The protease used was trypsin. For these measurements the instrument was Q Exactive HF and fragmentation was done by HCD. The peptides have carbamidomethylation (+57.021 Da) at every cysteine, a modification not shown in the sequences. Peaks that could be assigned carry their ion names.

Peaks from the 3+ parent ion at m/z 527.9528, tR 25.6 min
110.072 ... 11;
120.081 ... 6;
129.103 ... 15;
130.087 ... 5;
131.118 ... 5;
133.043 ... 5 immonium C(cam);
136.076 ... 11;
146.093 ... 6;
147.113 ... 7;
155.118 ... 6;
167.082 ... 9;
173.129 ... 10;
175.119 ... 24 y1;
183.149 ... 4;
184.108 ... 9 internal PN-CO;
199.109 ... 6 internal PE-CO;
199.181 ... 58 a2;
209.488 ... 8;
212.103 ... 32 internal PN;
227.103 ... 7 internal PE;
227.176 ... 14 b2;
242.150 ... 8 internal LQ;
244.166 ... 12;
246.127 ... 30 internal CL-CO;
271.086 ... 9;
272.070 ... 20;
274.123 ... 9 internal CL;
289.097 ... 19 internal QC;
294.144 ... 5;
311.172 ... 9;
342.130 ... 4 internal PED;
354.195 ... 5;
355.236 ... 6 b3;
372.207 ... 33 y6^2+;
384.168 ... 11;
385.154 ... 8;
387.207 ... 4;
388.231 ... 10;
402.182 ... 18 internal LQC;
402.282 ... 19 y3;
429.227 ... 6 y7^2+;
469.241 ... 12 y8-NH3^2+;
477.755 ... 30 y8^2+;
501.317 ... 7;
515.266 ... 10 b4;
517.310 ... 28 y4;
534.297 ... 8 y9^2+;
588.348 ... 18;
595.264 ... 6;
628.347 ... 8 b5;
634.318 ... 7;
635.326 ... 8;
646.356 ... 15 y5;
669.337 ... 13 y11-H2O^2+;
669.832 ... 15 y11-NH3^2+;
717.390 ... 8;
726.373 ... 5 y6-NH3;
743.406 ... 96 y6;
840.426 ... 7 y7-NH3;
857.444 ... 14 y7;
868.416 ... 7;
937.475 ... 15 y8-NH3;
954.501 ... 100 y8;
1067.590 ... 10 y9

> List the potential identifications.
LLQCLPNPEDVKR - near certain, 99%

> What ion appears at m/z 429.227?
Ion y7^2+ is the peak at m/z 429.227: the last 7 residues (NPEDVKR), charge 2+.

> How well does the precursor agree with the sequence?
Calculated m/z 527.9521 implies an error of +1.3 ppm.

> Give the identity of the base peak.
Identity of m/z 954.501: y8 - the last 8 residues (PNPEDVKR), charge 1+.